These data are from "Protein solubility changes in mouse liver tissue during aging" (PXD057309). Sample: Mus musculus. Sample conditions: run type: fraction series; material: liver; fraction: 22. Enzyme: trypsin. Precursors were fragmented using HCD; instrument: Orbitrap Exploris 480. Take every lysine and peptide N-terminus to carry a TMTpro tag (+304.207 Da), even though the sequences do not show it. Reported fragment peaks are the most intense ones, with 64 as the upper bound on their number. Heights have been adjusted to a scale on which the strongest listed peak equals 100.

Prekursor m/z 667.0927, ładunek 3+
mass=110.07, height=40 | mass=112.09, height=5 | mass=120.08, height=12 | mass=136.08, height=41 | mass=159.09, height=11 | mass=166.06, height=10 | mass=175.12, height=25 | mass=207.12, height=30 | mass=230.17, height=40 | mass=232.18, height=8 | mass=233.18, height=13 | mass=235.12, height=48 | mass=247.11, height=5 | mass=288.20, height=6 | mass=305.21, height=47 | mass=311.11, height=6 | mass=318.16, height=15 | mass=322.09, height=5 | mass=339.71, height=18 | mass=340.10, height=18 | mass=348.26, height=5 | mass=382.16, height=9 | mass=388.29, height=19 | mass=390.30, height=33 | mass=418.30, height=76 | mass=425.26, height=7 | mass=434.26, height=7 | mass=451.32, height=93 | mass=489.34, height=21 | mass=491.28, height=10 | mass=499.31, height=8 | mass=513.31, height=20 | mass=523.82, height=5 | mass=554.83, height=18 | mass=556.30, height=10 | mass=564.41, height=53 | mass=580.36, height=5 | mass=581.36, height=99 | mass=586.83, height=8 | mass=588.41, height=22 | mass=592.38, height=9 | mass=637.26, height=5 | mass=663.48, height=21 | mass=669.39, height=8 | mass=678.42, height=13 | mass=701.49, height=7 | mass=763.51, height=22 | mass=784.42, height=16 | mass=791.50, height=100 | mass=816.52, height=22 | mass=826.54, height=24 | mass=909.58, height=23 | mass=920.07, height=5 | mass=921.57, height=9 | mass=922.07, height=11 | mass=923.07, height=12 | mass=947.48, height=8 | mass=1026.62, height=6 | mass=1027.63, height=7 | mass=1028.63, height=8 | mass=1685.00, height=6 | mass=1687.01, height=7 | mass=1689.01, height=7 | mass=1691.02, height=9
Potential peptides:
1. LAVLDWNKK | confident, 99%
Formula: C75[13C]21H158N16[15N]6O22
Calculated monoisotopic mass: 1998.2448 Da
Precursor mass error: +5.7 ppm
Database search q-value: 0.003
Species: Mus musculus
Identified fragments:
mz,ion
451.32,y1
592.38,y4 2+
418.30,b1
489.34,b2
588.41,b3
701.49,b4
816.52,b5
390.30,a1
159.09,W immonium
305.21,whole tag
Likely also present: IYPLPHM[Oxidation]YVIK, 3+, precursor 666.73. Ions: y2 564.41, b2 581.36, y3 663.48, b3 678.42, b4 791.50, y4 826.54